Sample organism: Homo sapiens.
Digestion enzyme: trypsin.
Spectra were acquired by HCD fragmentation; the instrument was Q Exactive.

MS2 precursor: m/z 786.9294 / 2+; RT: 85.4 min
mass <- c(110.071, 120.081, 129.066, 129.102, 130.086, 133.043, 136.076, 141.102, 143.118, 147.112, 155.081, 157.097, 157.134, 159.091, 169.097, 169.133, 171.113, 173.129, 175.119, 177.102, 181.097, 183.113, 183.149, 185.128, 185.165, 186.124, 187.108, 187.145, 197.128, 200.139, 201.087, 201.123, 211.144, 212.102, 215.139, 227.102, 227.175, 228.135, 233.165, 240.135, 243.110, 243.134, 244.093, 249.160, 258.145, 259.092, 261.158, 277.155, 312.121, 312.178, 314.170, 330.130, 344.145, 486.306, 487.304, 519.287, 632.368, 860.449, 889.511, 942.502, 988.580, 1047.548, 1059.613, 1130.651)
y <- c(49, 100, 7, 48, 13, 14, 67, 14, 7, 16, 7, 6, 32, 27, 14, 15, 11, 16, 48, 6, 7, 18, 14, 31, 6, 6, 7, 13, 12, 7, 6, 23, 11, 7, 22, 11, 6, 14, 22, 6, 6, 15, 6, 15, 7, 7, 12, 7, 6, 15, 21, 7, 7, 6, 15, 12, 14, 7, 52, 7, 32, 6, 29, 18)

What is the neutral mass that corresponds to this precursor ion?
1571.844 Da = 2 × (m/z − 1.00728).

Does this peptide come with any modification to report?
No, nothing to report.

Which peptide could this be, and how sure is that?
ALEEAAVTGVLSLSGR (probable)

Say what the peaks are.
y1 +R (175.119) | y5 (519.287) | y6 +L (632.368) | y9 +TGV (889.511) | y10 +V (988.580) | y11 +A (1059.613) | y12 +A (1130.651) | b2 +AL (185.128) | b3 +E (314.170) | a2 (157.134) | VTG-H2O internal (240.135) | VTG internal (258.145) | EEA-H2O internal (312.121) | EEA internal (330.130)

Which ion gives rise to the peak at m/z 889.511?
m/z 889.511 is identified as y9, representing the last 9 residues (TGVLSLSGR), charge 1+.